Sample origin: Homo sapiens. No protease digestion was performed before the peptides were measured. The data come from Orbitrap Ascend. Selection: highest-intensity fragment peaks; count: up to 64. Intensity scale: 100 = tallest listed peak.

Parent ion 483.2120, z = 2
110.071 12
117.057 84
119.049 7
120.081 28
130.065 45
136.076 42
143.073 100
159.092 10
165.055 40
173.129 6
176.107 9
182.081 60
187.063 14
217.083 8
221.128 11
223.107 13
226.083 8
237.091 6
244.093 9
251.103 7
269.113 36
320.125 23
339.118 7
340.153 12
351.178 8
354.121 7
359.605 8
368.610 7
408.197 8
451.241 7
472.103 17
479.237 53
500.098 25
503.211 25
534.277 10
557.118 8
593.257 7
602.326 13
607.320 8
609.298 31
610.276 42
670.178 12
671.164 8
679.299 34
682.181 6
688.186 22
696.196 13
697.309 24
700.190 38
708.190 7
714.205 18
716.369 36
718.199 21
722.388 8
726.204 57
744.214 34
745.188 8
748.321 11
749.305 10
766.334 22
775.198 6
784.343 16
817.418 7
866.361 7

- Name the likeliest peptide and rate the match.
  HNVGAMSSY - 99%

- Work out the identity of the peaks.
    182.081 y1 +Y
  269.113 y2 +S
  351.178 b3 +HNV
  408.197 b4 +G
  479.237 b5 +A
  610.276 b6 +M
  697.309 b7 +S
  784.343 b8 +S
  251.103 y2-H2O
  679.299 b7-H2O
  340.153 b7-H2O 2+
  766.334 b8-H2O
  451.241 a5
  110.071 imm H
  136.076 imm Y

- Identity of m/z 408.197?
  m/z 408.197 represents b4, namely the first 4 residues (HNVG), charge 1+.